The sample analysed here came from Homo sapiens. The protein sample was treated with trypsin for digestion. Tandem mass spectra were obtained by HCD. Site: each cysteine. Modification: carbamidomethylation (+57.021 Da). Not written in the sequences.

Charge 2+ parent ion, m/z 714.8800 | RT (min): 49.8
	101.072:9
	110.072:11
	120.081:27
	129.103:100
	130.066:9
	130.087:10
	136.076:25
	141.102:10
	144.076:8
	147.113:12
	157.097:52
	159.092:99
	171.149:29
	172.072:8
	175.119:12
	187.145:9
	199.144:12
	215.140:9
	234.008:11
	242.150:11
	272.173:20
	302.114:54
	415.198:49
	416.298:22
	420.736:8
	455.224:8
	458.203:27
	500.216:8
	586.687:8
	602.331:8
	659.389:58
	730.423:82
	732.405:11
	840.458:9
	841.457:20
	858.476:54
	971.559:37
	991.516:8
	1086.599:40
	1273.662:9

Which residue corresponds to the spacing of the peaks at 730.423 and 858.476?
Spacing 128.053 -> glutamine (Q), residue mass 128.059.

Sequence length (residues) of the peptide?
12 amino acid residues.

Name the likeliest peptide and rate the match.
(carb)-IWDLQAGADRLK
Confidence in the match: 90%
Alternatives: nothing close

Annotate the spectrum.
129.103 is a1, 159.092 is imm W, 730.423 is y7, 659.389 is y6, 302.114 is internal WD, 858.476 is y8, 157.097 is b1, 415.198 is internal WDL, 1086.599 is y10, 971.559 is y9, 458.203 is b3, 416.298 is y3, 841.457 is y8-17, 147.113 is y1, 242.150 is internal LQ, 130.087 is y1-17, 101.072 is imm Q, 840.458 is y8-18, 420.736 is y8-18^2+

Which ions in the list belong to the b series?
b1 and b3.

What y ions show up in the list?
y1, y3, y6, y7, y8, y9 and y10.